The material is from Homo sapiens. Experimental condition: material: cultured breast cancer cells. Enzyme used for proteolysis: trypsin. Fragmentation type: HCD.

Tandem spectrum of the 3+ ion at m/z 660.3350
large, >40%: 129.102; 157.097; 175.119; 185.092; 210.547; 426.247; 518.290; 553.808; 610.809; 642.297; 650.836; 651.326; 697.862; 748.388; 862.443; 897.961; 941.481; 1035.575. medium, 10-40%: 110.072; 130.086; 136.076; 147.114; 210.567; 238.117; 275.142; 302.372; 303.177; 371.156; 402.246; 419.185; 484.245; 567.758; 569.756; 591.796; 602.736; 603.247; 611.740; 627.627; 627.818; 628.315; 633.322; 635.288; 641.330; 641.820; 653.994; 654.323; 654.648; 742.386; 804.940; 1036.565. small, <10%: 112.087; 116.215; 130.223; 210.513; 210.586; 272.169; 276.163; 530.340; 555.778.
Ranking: {"PSADLTNSSAPSPSHKVQR": "near certain"}
Modified residues: none
Matched intensity: 51%
Species: Homo sapiens
Matched peaks: 941.481 [y18²⁺]; 748.388 [y14²⁺]; 518.290 [y9²⁺]; 1035.575 [y9]; 897.961 [y17²⁺]; 157.097 [a2]; 185.092 [b2]; 426.247 [y7²⁺]; 862.443 [y16²⁺]; 175.119 [y1]; 697.862 [y13²⁺]; 553.808 [y10²⁺]; 371.156 [b4]; 804.940 [y15²⁺]; 484.245 [b5]; 402.246 [y3]; 303.177 [y2]; 110.072 [immonium H]; 238.117 [b3-H2O]; 530.340 [y4]; 112.087 [immonium R-NH3]